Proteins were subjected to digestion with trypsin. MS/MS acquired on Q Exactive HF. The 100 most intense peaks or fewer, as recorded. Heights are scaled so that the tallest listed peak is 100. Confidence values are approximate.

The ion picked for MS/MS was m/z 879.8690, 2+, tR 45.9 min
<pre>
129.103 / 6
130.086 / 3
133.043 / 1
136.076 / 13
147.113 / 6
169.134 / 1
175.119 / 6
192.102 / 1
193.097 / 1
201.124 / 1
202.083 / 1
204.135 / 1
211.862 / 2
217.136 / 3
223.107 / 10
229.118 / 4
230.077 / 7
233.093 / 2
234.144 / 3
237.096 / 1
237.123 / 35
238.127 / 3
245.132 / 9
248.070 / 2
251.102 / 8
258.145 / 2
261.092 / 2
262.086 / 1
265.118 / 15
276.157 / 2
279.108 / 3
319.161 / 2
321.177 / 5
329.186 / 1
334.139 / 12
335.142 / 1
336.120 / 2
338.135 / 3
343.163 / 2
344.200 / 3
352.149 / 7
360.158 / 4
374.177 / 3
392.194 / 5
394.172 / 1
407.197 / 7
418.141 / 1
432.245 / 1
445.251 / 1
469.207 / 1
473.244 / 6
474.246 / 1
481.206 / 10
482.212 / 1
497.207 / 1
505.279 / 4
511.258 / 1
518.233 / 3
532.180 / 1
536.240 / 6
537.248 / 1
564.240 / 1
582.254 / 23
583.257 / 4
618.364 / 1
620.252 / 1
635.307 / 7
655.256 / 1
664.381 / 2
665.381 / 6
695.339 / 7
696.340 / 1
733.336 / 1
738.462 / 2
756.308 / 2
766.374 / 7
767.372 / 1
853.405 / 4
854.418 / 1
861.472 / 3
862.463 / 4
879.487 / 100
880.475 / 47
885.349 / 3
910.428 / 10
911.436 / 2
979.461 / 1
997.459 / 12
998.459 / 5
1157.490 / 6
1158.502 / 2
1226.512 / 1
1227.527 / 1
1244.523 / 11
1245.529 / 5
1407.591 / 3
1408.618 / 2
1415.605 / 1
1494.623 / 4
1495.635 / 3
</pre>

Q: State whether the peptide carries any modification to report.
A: Yes, list carbamidomethylation on C6 and carbamidomethylation on C13.

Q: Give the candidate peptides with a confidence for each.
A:
1) TYSYSC[Carbamidomethyl]SGSAITC[Carbamidomethyl]SSK | very strong

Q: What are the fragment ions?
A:
147.11 y1 +K
234.14 y2 +S
321.18 y3 +S
481.21 y4 +C[Carbamidomethyl]
582.25 y5 +T
695.34 y6 +I
766.37 y7 +A
853.41 y8 +S
910.43 y9 +G
997.46 y10 +S
1157.49 y11 +C[Carbamidomethyl]
1244.52 y12 +S
1407.59 y13 +Y
1494.62 y14 +S
265.12 b2 +TY
352.15 b3 +S
129.10 y1-H2O
130.09 y1-NH3
564.24 y5-H2O
1226.51 y12-H2O
334.14 b3-H2O
497.21 b4-H2O
237.12 a2
223.11 YS-CO internal
233.09 YS-H2O internal
248.07 SC[Carbamidomethyl] internal
251.10 YS internal
262.09 TC[Carbamidomethyl] internal
338.14 SYS internal
133.04 imm C(cam)
136.08 imm Y
238.13 a2 isotope
335.14 b3-H2O isotope
482.21 y4 isotope
583.26 y5 isotope
696.34 y6 isotope
767.37 y7 isotope
911.44 y9 isotope
998.46 y10 isotope
1158.50 y11 isotope
1245.53 y12 isotope
1495.64 y14 isotope

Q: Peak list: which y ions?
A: y1, y2, y3, y4, y5, y6, y7, y8, y9, y10, y11, y12, y13 and y14.